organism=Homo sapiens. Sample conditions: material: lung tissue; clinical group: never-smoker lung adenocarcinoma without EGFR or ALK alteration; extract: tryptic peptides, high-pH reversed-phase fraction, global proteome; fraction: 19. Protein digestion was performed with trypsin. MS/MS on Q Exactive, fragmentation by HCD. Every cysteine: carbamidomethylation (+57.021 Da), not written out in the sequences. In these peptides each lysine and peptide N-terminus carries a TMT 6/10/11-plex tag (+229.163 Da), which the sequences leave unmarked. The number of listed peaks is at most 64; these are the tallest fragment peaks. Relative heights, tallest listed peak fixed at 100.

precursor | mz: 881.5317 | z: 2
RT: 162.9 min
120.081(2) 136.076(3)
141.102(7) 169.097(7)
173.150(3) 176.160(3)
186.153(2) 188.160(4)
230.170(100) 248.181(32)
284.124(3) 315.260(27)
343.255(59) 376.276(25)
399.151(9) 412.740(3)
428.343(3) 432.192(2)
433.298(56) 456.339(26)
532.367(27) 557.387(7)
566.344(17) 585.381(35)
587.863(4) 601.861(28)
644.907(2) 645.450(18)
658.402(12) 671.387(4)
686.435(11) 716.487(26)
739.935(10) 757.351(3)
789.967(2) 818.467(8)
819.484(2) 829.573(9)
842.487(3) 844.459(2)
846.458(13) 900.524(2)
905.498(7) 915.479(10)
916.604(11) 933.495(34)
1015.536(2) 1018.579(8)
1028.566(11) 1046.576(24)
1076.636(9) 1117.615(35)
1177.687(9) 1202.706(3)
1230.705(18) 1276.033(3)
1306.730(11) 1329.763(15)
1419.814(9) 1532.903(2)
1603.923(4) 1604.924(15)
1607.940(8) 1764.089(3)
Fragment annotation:
- 376.276: y1 +K
- 433.298: y2 +G
- 532.367: y3 +V
- 645.450: y4 +L
- 716.487: y5 +A
- 829.573: y6 +I
- 916.604: y7 +S
- 1076.636: y8 +C
- 1177.687: y9 +T
- 1306.730: y10 +E
- 1419.814: y11 +L
- 343.255: b1 +L
- 456.339: b2 +L
- 585.381: b3 +E
- 686.435: b4 +T
- 846.458: b5 +C
- 933.495: b6 +S
- 1046.576: b7 +I
- 1117.615: b8 +A
- 1230.705: b9 +L
- 1329.763: b10 +V
- 915.479: b6-H2O
- 1028.566: b7-H2O
- 315.260: a1
- 428.343: a2
- 557.387: a3
- 818.467: a5
- 905.498: a6
- 1018.579: a7
- 1202.706: a9
- 432.192: internal CSIA
- 230.170: tag ion
Likeliest peptide: LLETCSIALVGK 0.99
PTMs: only the fixed ones
Calculated mass: 1761.0476 Da
Mass error: +0.7 ppm
Matched intensity: 76%
Bond coverage: 11 of 11
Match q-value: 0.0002
From protein: CTP synthase 1 (CTPS1, P17812)
Protein's organism: Homo sapiens
Observed mass: 1761.049 Da